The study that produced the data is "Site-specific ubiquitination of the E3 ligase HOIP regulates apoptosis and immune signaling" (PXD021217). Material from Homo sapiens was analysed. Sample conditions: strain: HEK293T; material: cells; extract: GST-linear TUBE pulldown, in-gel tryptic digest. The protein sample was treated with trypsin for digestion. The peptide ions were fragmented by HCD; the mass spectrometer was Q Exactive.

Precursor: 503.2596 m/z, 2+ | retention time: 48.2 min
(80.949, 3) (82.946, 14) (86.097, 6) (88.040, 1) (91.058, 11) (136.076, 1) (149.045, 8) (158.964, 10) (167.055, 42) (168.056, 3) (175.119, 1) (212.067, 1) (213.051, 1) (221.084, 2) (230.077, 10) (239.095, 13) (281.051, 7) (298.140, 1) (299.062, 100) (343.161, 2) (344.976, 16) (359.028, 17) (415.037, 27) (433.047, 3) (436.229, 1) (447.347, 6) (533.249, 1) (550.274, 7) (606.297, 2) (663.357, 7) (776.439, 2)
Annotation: 175.119 -> y1 +R, 436.229 -> y3 +AW(kyn), 550.274 -> y4 +N, 663.357 -> y5 +L, 776.439 -> y6 +L, 230.077 -> b2 +DN, 343.161 -> b3 +L, 533.249 -> y4-NH3, 212.067 -> b2-H2O, 213.051 -> b2-NH3, 88.040 -> a1, 86.097 -> Imm-L/I
Sequence: DNLLNAW(kyn)R
Probability correct: 40%